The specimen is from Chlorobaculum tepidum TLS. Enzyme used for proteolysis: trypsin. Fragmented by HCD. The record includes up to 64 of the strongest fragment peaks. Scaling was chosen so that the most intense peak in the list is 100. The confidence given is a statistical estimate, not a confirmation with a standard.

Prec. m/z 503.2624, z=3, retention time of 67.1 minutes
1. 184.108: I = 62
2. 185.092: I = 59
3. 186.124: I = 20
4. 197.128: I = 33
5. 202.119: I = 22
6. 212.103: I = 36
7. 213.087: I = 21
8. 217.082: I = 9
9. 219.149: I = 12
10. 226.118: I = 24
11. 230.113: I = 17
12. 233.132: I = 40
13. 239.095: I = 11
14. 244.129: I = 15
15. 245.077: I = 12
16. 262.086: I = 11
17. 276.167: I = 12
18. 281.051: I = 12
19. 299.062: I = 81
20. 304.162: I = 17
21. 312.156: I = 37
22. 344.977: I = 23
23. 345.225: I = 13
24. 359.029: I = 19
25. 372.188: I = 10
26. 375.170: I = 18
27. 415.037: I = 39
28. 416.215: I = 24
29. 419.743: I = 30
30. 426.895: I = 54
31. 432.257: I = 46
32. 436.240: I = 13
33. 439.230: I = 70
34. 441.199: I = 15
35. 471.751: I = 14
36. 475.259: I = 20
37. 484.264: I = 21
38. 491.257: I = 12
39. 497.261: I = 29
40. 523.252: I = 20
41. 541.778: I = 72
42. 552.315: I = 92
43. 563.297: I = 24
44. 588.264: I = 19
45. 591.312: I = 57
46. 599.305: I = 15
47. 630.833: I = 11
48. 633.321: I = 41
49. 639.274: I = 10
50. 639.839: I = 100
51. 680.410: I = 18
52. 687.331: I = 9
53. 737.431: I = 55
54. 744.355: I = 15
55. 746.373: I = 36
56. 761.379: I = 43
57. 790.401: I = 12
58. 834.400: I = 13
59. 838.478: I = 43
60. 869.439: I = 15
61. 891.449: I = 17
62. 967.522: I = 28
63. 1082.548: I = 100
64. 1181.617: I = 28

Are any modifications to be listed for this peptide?
None to report.

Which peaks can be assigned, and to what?
639.839: y11++
1082.548: y9
552.315: y4
541.778: y9++
439.230: y3
591.312: y10++
737.431: y6
426.895: y11+++
838.478: y7
312.156: internal PVD
212.103: b2-H2O
197.128: internal PV
419.743: y7++
497.261: precursor-H2O+++
967.522: y8
1181.617: y10
416.215: internal ETGK
202.119: a2
484.264: y8++
213.087: b2-NH3
475.259: y8-H2O++
186.124: internal GK
523.252: b5-H2O
680.410: y5
230.113: b2
441.199: internal PVDE
276.167: y2
245.077: internal DE
630.833: y11-H2O++
217.082: internal DE-CO

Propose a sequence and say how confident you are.
#1 QTPVDETGKLYTR, 0.99